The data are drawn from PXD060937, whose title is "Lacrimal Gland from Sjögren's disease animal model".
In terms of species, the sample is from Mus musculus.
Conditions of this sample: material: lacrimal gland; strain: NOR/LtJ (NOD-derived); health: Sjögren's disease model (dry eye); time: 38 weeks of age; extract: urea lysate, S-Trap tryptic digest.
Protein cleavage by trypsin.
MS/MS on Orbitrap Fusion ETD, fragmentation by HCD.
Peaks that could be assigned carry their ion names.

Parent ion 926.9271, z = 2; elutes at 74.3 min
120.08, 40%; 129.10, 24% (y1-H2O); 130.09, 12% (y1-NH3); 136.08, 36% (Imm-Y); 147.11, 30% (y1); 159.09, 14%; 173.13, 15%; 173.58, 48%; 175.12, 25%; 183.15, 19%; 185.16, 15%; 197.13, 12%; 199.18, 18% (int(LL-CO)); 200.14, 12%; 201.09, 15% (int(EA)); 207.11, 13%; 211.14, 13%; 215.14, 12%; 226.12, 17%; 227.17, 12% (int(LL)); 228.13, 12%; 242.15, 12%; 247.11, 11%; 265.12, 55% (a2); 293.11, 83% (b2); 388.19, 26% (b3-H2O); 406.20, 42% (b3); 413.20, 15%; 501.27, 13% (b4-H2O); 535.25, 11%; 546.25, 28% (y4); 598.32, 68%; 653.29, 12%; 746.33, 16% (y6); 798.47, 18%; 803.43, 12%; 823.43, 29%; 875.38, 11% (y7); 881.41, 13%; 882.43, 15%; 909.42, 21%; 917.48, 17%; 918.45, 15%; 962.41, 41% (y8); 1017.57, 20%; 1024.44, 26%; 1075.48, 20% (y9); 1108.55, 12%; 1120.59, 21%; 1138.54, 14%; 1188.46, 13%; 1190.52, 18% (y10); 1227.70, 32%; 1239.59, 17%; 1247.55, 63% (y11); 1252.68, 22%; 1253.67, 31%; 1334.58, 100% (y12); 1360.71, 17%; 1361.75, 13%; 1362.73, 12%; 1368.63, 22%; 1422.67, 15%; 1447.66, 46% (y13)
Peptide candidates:
#1 EYLLSGDISEAEHC(+45.99)LK [99%]
PTMs: methylthio (MMTS) blocking on C14 | Elemental formula: C79H125N19O28S2 | Mass error: +0.7 ppm | Intensity explained: 46% | Measured neutral mass: 1851.840 Da | Order not fixed by the main ion series: E1-Y2, A11-E12, H13-L15